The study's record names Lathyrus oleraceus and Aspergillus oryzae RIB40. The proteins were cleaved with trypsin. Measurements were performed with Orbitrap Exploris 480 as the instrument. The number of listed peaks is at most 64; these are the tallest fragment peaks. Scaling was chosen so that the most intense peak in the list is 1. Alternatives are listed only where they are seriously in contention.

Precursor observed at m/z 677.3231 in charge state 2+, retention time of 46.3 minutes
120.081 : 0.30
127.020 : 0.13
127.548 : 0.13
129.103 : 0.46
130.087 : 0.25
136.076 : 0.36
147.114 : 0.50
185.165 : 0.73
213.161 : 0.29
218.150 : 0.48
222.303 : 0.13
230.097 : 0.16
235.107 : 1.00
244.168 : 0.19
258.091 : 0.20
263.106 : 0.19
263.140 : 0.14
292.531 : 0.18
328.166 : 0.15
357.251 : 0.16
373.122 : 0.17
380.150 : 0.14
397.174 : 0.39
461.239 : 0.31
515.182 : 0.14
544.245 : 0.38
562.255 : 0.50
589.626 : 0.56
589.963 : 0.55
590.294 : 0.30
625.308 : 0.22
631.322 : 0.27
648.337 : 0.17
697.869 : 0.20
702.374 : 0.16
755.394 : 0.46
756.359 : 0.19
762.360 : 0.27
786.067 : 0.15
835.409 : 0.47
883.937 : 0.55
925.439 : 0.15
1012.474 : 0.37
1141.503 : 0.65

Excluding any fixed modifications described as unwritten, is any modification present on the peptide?
Yes: carbamidomethylation on C9.

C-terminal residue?
Lysine [K].

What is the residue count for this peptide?
12 amino acid residues.

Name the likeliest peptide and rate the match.
VIESYMGGC[Carbamidomethyl]PLK
Posterior probability: 0.90
Other possibilities: none found

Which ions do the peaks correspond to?
147.114 (y1), 357.251 (y3), 631.322 (y6), 762.360 (y7), 925.439 (y8), 1012.474 (y9), 1141.503 (y10), 213.161 (b2), 129.103 (y1-H2O), 130.087 (y1-NH3), 562.255 (y10-H2O^2), 185.165 (a2), 380.150 (internal ESY), 136.076 (imm Y)

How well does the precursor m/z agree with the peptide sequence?
theoretical_mz=677.3307; error=-11.2 ppm.

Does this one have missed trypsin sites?
No, none.

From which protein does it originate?
DNA, SC010 (AO090010000387, Q2TWW4, Aspergillus oryzae), residues 109 to 120.

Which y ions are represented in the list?
y1, y3, y6, y7, y8, y9 and y10.